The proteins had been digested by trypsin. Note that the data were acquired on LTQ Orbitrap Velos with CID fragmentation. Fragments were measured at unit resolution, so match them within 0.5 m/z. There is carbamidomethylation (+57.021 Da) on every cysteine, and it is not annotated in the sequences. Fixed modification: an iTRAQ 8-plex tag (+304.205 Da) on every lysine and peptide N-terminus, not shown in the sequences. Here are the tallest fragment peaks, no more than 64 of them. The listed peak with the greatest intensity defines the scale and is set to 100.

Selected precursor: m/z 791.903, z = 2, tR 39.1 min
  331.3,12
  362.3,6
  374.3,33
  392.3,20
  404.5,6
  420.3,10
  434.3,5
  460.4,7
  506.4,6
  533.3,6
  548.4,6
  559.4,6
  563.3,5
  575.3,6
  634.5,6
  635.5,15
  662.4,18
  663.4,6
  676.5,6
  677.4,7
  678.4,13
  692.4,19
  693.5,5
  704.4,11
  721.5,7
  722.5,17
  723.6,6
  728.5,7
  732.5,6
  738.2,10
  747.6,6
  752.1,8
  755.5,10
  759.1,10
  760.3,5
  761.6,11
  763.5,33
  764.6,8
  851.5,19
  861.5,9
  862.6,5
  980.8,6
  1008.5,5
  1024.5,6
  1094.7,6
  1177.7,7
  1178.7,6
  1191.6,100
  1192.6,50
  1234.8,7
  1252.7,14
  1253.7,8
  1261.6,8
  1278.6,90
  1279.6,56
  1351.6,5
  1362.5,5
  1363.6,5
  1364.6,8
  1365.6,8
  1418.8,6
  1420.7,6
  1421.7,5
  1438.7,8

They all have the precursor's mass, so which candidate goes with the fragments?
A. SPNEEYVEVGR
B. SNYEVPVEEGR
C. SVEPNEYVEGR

A. The matched b and y ions number 14 for A, 4 for B and 5 for C.

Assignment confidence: 0.99
Ions assigned:
331.3	y(3)
392.3	b(1)
460.4	y(4)
559.4	y(5)
575.3	a(3)
704.4	a(4) or y(6)-H2O
722.5	y(6)
723.6	y(6) 13C
732.5	b(4)
851.5	y(7)
861.5	b(5)
862.6	b(5) 13C
1024.5	b(6)
1094.7	y(9)
1191.6	y(10)
1192.6	y(10) 13C
1234.8	b(8)-H2O
1252.7	b(8)
1253.7	b(8) 13C
1351.6	b(9)